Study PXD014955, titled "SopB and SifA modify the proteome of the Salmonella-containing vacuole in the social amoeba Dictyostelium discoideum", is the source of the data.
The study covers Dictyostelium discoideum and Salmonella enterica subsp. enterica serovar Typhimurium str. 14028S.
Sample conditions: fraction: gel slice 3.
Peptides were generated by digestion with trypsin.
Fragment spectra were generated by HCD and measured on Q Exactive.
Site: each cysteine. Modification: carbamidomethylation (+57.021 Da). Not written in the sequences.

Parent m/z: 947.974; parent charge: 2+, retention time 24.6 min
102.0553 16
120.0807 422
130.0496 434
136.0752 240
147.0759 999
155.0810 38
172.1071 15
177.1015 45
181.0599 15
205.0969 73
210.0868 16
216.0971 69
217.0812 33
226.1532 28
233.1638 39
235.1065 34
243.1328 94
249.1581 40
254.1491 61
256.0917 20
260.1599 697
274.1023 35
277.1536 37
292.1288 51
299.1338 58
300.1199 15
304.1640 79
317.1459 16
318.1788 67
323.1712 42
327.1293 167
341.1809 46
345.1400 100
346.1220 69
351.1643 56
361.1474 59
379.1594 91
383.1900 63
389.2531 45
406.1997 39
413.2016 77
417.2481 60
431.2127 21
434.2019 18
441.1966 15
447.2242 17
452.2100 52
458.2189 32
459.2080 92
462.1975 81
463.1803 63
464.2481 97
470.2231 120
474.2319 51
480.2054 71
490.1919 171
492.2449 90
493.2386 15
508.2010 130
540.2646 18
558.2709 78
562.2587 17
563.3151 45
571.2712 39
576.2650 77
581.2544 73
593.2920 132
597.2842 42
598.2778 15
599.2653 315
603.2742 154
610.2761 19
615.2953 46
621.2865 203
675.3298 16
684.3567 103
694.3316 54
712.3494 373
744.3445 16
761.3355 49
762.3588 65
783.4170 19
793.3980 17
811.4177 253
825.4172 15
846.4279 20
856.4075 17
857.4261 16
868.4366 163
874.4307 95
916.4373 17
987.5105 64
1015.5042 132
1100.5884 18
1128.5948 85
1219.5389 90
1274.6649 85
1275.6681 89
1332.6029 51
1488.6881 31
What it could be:
  ESGAYLPGVSEEIVGFIQ (confident)
PTMs: none
Formula: C86H131N19O29
Calculated mass: 1893.9360 Da
Bonds covered: 11 of 17
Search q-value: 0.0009
Protein: Major vault protein beta (mvpB, P54659)
Taxon: Dictyostelium discoideum
Observed mass: 1893.933 Da
Specificity: one end was not made by the enzyme
Order taken from the database: E1-S2, P7-V9, S10-E12, G15-F16
Peak assignments:
a(1): 102.0553
immonium F: 120.0807
y(1)-NH3: 130.0496
immonium Y: 136.0752
y(1): 147.0759
internal PG: 155.0810
internal GF-CO: 177.1015
internal GF: 205.0969
internal SGA: 216.0971
b(2): 217.0812
internal AY: 235.1065
y(2)-NH3: 243.1328
internal YL-CO: 249.1581
internal PGV: 254.1491
b(3)-H2O: 256.0917
y(2): 260.1599
b(3): 274.1023
internal YL: 277.1536
internal GAY: 292.1288
internal VGF: 304.1640
a(4): 317.1459
internal GFI: 318.1788
b(4)-H2O: 327.1293
internal PGVS: 341.1809
b(4): 345.1400
internal SEE: 346.1220
internal SGAY: 379.1594
internal IVGF: 417.2481
y(4)-NH3: 447.2242
internal SEEI: 459.2080
y(4): 464.2481
internal PGVSE: 470.2231
a(5): 480.2054
b(5)-H2O: 490.1919
b(5): 508.2010
y(5): 563.3151
a(6): 593.2920
internal PGVSEE: 599.2653
b(6)-H2O: 603.2742
b(6): 621.2865
a(9): 846.4279
b(9)-H2O: 856.4075
b(9): 874.4307
b(12): 1219.5389
y(12): 1274.6649
y(12) 13C: 1275.6681